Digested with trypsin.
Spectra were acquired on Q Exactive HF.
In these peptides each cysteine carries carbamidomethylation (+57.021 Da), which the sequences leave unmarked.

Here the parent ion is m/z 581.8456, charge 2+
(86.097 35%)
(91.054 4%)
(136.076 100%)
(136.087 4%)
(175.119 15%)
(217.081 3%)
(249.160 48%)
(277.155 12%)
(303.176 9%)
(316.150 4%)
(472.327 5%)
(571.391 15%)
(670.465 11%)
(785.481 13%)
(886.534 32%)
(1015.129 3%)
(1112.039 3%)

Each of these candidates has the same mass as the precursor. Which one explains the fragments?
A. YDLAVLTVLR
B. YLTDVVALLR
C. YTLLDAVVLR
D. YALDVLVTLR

Result: B, YLTDVVALLR. b and y ions matched to peaks: 1 for A, 7 for B, 2 for C and 1 for D.

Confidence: very high
Explained peaks: 136.08: Imm-Y; 249.16: a2; 86.10: Imm-L/I; 886.53: y8; 571.39: y5; 175.12: y1; 785.48: y7; 277.16: b2; 670.47: y6; 472.33: y4; 316.15: int. TDV; 217.08: int. TD